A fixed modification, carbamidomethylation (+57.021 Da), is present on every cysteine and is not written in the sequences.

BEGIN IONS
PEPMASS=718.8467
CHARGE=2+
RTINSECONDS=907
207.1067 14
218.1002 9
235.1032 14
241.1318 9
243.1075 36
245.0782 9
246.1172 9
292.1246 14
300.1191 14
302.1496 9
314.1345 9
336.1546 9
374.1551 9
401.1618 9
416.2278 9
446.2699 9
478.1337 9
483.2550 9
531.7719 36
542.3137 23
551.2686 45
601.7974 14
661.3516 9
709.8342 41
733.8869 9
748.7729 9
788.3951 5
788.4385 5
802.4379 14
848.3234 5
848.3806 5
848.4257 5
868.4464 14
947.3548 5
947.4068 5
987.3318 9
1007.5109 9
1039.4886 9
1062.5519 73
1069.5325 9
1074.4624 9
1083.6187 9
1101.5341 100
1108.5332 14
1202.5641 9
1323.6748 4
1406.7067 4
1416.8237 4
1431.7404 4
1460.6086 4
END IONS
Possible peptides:
1. AYTPDSPCVAISR: high
Modifications: only the fixed ones; Formula: C61H97N17O21S; Explained intensity: 40%; Backbone bonds with an ion: 4 of 12; Precursor neutral mass: 1435.679 Da
Peaks accounted for: 446.27 is y4 | 802.44 is y7 | 1101.53 is y10 | 551.27 is y10^2 | 1202.56 is y11 | 601.80 is y11^2 | 235.10 is b2 | 336.15 is b3 | 709.83 is precursor-H2O^2 | 300.12 is internal PDS | 314.13 is internal TPD | 401.16 is internal TPDS

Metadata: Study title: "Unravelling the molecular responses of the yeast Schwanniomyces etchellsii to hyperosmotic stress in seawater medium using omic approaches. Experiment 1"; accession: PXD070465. Recorded for this sample: organism: Schwanniomyces etchellsii; strain: CECT 11406; material: yeast cells. The proteins were cleaved with trypsin. Measured on TripleTOF 6600+.